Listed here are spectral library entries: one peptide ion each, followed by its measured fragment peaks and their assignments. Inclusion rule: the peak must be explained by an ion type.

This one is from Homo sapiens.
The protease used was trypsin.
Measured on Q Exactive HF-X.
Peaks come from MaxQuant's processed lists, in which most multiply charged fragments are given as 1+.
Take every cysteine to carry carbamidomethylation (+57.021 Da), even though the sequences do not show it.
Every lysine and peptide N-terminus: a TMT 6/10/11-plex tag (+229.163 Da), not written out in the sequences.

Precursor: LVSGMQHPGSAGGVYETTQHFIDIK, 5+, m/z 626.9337
101.071	78	Imm-Q
102.055	109	Imm-E
110.072	727	Imm-H
120.081	209	Imm-F
136.076	999	Imm-Y
155.082	46	internal PG
230.171	611	intact tag
242.114	50	internal PGS
257.141	55	internal HF-CO
265.120	159	internal YE-CO
285.136	96	internal HF
293.114	97	internal YE
315.261	44	a1
343.255	123	b1
376.277	488	y1
427.195	58	internal PGSAGG
442.324	104	b2
489.361	377	y2
586.378	79	b4
604.389	303	y3
717.417	97	b5
717.470	217	y4
845.478	333	b6
864.542	242	y5
954.540	120	a7
982.537	371	b7
1001.601	178	y6
1136.608	67	b9
1195.648	55	a10
1205.634	139	b10-H2O
1223.641	91	b10
1276.668	83	b11-H2O
1294.679	58	b11
1331.755	98	y9
1351.701	159	b12
1380.730	117	a13
1408.725	612	b13
1460.794	72	y10
1479.798	178	a14
1507.793	193	b14
1623.859	49	y11
Confidence: 99%